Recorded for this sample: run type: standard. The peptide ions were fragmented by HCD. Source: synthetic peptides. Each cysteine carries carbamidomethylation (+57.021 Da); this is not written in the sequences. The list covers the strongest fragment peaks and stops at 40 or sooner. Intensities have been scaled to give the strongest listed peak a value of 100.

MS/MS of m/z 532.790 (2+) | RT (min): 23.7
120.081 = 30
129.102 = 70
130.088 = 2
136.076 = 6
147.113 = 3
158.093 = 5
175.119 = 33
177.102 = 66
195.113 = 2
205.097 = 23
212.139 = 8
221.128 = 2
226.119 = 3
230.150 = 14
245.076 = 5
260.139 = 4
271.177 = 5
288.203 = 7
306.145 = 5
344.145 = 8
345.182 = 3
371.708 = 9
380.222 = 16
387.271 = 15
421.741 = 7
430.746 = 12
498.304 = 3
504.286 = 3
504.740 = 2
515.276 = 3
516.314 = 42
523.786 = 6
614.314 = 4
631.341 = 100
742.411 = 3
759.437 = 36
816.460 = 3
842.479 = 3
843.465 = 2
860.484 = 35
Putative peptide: GFTKDEVIR, 0.99
Monoisotopic mass: 1063.5662 Da; Share of listed intensity explained: 83%; Bonds covered: 7 of 8; Precursor neutral mass: 1063.565 Da; Stretches of unproven order: G1-F2
Explained peaks: y1 at 175.119 | y2 at 288.203 | y3 at 387.271 | y4 at 516.314 | y5 at 631.341 | y6 at 759.437 | y6(2+) at 380.222 | y7 at 860.484 | y7(2+) at 430.746 | b2 at 205.097 | b3 at 306.145 | y1-NH3 at 158.093 | y2-NH3 at 271.177 | y4-H2O at 498.304 | y5-NH3 at 614.314 | y6-NH3 at 742.411 | y6-NH3(2+) at 371.708 | y7-H2O at 842.479 | y7-NH3 at 843.465 | y7-H2O(2+) at 421.741 | a2 at 177.102 | prec-H2O(2+) at 523.786 | int. TK-H2O at 212.139 | int. TK at 230.150 | int. DE at 245.076 | int. DEV at 344.145 | F immonium at 120.081